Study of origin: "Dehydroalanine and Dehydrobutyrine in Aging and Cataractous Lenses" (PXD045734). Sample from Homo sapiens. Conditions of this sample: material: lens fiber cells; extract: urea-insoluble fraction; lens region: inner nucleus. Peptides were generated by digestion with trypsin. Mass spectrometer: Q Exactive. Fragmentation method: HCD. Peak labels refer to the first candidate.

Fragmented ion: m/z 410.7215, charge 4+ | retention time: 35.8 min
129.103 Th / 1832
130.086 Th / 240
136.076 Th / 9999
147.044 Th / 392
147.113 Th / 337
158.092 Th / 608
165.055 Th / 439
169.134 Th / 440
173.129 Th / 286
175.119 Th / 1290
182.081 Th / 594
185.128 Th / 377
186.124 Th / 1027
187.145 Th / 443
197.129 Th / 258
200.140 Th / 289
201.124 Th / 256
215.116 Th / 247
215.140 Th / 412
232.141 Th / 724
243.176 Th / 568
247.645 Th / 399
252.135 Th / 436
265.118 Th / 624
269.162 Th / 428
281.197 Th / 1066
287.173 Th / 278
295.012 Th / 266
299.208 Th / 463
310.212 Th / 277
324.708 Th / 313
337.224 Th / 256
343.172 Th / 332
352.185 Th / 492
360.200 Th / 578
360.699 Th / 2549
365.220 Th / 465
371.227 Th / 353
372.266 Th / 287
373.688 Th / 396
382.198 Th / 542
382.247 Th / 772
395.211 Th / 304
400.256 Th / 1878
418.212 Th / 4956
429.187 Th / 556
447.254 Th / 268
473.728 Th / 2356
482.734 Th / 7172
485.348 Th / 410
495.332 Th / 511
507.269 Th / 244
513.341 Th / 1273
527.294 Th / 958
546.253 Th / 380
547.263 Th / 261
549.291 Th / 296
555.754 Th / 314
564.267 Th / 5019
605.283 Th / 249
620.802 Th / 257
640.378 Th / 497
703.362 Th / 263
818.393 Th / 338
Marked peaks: y1 +R = 175.12; y2 +G = 232.14; y3 +Q = 360.20; y4 +F = 507.27; y6²⁺ +RG = 360.70; y7²⁺ +D = 418.21; y8²⁺ +E = 482.73; y9²⁺ +Y = 564.27; y10²⁺ +L = 620.80; b2 +GK = 186.12; b3 +I = 299.21; b4 +T = 400.26; b5 +L = 513.34; y1-NH3 = 158.09; y2-NH3 = 215.12; y3-NH3 = 343.17; y5-NH3 = 547.26; y6-NH3 = 703.36; y6-NH3²⁺ = 352.19; y7-NH3 = 818.39; y8-H2O²⁺ = 473.73; y9-NH3²⁺ = 555.75; b3-H2O = 281.20; b4-H2O = 382.25; b5-H2O = 495.33; a5 = 485.35; IT-CO internal = 187.15; IT-H2O internal = 197.13; IT internal = 215.14; Y immonium = 136.08
Assignment: GKITLYEDRGFQGR - 0.99
Modifications: none
Molecular formula: C72H114N22O22
Monoisotopic mass: 1638.8478 Da
Precursor mass error: +5.5 ppm
Matched intensity: 76%
Backbone bonds with an ion: 11 of 13
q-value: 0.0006
From protein: Gamma-crystallin D (CRYGD, P07320)
Species: Homo sapiens
Stretches of unproven order: G1-K2, R9-G10